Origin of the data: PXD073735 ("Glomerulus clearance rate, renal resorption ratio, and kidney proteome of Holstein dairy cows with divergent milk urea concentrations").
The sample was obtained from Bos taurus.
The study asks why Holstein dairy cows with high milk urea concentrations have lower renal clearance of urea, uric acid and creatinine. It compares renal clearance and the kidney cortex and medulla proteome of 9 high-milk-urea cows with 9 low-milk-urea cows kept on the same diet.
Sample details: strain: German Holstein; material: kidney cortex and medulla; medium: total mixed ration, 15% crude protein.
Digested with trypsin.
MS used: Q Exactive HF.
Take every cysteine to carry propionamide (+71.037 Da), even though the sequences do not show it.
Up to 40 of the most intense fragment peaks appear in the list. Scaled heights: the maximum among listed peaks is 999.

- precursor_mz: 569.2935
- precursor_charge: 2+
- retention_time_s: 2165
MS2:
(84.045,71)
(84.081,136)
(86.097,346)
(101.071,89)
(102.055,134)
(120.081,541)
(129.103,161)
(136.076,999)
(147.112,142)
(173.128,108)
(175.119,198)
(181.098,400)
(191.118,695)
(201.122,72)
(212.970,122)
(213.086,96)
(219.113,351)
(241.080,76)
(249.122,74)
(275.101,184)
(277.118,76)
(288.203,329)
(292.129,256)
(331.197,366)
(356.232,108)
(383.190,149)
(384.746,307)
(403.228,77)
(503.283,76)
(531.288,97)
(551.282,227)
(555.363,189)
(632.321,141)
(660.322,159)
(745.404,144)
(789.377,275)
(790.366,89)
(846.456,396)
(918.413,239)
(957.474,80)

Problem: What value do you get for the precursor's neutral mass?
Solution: 1136.572 Da, which is the difference m/z − 1.00728 multiplied by 2.

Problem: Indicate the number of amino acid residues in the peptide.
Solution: It contains 9 residues.

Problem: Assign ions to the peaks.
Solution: 147.11 is y1+; 503.28 is y4+; 632.32 is y5+; 745.40 is y6+; 846.46 is y7+; 292.13 is b2+; 129.10 is y1-H2O+; 957.47 is y8-NH3+; 275.10 is b2-NH3+; 84.05 is imm. E-H2O; 84.08 is imm. K-NH3; 86.10 is imm. L/I; 101.07 is imm. Q; 102.06 is imm. E; 136.08 is imm. Y

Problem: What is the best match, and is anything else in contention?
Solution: YQTIEENIK
Confidence in the match: 0.99
Likely co-fragmented peptide: AFEEEQDLR (2+, m/z 568.76): 175.12 is y1+; 219.11 is b2+; 288.20 is y2+; 403.23 is y3+; 531.29 is y4+; 789.38 is y6+; 918.41 is y7+